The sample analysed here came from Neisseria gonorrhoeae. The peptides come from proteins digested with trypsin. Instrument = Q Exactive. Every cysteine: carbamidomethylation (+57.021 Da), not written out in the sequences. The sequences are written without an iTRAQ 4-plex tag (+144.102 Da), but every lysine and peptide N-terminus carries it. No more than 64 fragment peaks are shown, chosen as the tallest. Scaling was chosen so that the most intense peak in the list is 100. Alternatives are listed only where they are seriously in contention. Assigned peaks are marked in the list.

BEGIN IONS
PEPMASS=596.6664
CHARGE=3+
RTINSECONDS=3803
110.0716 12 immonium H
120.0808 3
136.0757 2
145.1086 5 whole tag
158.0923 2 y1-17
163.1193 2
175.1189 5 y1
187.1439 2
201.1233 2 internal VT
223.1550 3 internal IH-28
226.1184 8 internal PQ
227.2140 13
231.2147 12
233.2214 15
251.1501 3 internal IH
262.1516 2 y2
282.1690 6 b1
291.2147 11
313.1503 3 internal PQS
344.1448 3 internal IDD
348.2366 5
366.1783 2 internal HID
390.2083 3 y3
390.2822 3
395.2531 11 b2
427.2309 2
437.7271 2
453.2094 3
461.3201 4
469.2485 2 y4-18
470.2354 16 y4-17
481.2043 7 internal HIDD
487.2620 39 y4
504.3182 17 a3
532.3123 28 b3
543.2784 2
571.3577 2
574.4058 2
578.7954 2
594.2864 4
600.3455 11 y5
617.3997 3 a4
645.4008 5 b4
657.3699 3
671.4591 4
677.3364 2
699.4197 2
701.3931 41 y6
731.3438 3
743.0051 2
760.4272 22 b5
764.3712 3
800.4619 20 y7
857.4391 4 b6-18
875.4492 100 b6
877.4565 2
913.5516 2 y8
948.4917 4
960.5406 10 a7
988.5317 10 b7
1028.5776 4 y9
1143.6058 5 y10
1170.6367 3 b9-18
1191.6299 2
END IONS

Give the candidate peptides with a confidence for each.
HIHIDDIVTLPQSR [99%]

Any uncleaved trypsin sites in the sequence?
It has none.

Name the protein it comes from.
GNAT family N-acetyltransferase (E8M63_02420, A0AAQ1DZK4), residues 209 to 222; number of other genes with the same peptide: 1.